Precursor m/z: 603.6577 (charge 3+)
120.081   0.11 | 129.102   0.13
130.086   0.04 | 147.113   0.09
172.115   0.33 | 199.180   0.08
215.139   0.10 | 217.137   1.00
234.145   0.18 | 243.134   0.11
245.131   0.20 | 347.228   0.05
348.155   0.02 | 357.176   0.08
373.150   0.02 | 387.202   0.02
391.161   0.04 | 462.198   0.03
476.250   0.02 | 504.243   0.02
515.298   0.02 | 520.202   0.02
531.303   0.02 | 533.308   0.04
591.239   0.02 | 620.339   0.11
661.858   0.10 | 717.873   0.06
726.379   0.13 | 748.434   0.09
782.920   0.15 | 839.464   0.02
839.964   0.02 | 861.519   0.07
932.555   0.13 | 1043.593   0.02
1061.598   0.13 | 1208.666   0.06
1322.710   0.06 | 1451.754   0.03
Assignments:
y1 147.113
y2 234.145
y3 347.228
y4 533.308
y5 620.339
y6 748.434
y7 861.519
y8 932.555
y9 1061.598
y9²⁺ 531.303
y10 1208.666
y11 1322.710
y11²⁺ 661.858
y12 1451.754
y12²⁺ 726.379
y13²⁺ 782.920
y14²⁺ 839.464
b2 245.131
y1-H2O 129.102
y1-NH3 130.086
y4-H2O 515.298
y9-H2O 1043.593
a2 217.137
internal-IE-CO 215.139
internal-IE 243.134
internal-FEA 348.155
internal-IEN 357.176
internal-ENF-H2O 373.150
internal-SWL 387.202
internal-ENF 391.161
internal-NFEA 462.198
internal-IENF 504.243
internal-ENFE 520.202
F immonium 120.081
y14²⁺ isotope 839.964
What it could be:
1. MIIENFEALKSWLSK (99%)
Formula: C84H133N19O23S
Mass error: -1.6 ppm
Bonds covered: 14 of 14
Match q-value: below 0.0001
Protein match: RNA-binding protein 26 (RBM26, Q5T8P6)
Position in protein: 5-19
Taxon: Homo sapiens
Observed mass: 1807.951 Da
Order not shown by the fragments: none

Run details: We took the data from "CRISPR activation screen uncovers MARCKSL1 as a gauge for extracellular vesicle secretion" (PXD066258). Source species: Homo sapiens. Digestion protease: trypsin. Dissociation method: HCD.